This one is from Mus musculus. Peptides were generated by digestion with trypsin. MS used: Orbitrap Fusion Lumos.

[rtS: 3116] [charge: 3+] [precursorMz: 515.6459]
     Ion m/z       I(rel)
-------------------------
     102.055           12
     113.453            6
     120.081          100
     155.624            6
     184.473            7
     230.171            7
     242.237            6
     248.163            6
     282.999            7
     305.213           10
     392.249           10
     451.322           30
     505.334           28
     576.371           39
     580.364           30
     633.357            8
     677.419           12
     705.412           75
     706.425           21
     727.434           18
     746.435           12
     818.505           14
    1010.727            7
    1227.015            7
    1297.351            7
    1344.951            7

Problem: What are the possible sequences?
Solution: [TMTpro]-SLAELFEK[TMTpro]
Confidence: 99%

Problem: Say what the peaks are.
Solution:
102.055: imm. E
120.081: imm. F
392.249: b1
451.322: y1
505.334: b2
576.371: b3
580.364: y2
677.419: a4
705.412: b4
727.434: y3
818.505: b5

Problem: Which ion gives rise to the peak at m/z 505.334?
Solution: The signal at m/z 505.334 is annotated b2: the first 2 residues (SL), charge 1+.

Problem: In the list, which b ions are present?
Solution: b1, b2, b3, b4 and b5.

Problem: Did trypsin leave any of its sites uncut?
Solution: No missed sites.